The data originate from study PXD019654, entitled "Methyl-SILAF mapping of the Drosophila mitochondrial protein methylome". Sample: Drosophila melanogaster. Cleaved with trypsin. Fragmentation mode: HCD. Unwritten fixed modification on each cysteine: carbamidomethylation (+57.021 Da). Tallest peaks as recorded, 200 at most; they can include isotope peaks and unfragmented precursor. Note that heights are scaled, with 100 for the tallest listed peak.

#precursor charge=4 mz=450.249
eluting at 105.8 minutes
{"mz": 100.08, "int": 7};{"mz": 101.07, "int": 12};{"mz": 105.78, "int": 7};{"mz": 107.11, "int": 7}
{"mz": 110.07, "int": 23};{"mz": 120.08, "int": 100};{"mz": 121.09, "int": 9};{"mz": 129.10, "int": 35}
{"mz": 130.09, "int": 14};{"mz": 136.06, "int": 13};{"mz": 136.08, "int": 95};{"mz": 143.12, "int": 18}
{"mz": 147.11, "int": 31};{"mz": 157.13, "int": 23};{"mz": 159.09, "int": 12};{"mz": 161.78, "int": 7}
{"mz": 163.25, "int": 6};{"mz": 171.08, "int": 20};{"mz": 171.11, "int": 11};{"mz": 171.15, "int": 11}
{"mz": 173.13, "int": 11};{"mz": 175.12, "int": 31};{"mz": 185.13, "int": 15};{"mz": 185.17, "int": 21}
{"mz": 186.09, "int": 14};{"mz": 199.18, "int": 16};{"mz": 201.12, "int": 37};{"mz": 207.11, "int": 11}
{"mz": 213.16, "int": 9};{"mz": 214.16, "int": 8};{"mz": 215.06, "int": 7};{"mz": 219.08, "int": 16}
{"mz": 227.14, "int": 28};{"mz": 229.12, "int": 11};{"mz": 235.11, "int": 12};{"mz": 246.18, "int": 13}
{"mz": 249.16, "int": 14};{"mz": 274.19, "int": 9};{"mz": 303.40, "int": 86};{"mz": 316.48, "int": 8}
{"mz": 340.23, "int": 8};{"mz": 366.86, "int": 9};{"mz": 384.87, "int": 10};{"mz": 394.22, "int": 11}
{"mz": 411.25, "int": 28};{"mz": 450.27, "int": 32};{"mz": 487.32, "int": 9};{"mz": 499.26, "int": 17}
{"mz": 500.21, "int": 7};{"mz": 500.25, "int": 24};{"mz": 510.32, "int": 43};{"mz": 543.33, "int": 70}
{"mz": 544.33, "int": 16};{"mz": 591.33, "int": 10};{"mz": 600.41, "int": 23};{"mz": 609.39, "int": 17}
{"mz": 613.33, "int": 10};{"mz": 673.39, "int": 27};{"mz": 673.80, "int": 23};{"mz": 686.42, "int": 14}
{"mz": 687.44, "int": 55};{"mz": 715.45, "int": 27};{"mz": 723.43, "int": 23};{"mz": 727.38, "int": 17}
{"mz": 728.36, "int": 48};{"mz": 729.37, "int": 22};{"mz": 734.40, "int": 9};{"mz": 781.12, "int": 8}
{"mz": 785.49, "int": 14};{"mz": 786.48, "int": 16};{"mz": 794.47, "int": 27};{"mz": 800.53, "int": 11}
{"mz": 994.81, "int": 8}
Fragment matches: 175.12 is y1, 274.19 is y2, 411.25 is y3, 510.32 is y4, 609.39 is y5, 723.43 is y6, 794.47 is y7, 500.25 is b4, 613.33 is b5, 728.36 is b6, 394.22 is y3-NH3, 110.07 is H immonium, 136.08 is Y immonium, 729.37 is b6 13C
What it could be:
  LRN[+0.9840]DLDLYANVVHVR: 95%
Calculated monoisotopic mass: 1796.9533 Da | Taxon: Drosophila melanogaster